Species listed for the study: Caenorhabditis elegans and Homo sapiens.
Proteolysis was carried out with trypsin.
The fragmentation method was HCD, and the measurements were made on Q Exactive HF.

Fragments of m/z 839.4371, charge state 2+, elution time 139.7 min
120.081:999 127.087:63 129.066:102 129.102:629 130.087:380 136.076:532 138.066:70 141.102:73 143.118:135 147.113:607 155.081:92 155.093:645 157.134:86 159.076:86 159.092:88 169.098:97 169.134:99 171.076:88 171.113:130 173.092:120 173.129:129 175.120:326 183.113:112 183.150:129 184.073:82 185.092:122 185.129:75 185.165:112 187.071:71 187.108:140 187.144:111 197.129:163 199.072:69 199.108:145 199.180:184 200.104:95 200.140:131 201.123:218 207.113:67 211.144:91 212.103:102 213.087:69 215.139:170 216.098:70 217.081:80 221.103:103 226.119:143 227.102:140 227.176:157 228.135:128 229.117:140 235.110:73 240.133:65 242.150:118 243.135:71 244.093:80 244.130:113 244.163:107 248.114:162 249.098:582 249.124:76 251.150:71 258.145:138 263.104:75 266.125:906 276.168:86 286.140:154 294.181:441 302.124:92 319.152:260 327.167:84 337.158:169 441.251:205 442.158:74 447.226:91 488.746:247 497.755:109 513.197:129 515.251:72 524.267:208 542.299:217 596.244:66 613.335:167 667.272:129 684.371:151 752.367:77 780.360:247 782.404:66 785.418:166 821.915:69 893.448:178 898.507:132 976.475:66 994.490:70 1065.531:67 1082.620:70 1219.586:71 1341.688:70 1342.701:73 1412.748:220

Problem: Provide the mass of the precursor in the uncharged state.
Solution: The neutral mass is 1676.860 Da, from (m/z − 1.00728) × 2.

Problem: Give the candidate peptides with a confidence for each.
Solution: HQAGSDALLTAATFFK
Reliability: 99%
Competing matches: nothing close

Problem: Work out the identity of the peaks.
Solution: immonium F at 120.081; int(AG) at 129.066; y1-18 at 129.102; y1-17 at 130.087; y1 at 147.113; int(TA-18) at 155.081; int(AL-28) at 157.134; int(DA-28) at 159.076; int(TA) at 173.092; int(AL) at 185.129; int(DA) at 187.071; int(LT-28) at 187.144; int(LT-18) at 197.129; int(LL-28) at 199.180; int(QA) at 200.104; int(LT) at 215.139; int(AGS) at 216.098; int(TAA-18) at 226.119; int(LL) at 227.176; int(TAA) at 244.130; b2-18 at 248.114; b2-17 at 249.098; int(TF) at 249.124; b2 at 266.125; y2-18 at 276.168; y2 at 294.181; b3-18 at 319.152; b3 at 337.158; y3 at 441.251; b9(2+) at 447.226; b10-18(2+) at 488.746; b10(2+) at 497.755; b11-18(2+) at 524.267; y4 at 542.299; b6 at 596.244; y5 at 613.335; b7 at 667.272; y6 at 684.371; a8 at 752.367; b8 at 780.360; y7 at 785.418; b9 at 893.448; y8 at 898.507; b10-18 at 976.475; b10 at 994.490; b11 at 1065.531; y10 at 1082.620; y13 at 1341.688; y13 M+1 at 1342.701; y14 at 1412.748

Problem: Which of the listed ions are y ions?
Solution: y1, y2, y3, y4, y5, y6, y7, y8, y10, y13 and y14.

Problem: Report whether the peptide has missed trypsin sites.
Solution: None were missed.

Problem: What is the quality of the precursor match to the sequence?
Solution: By calculation the m/z is 839.4334, which means an error of +4.4 ppm.

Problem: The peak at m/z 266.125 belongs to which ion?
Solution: It is b2 at m/z 266.125: the first 2 residues (HQ), charge 1+.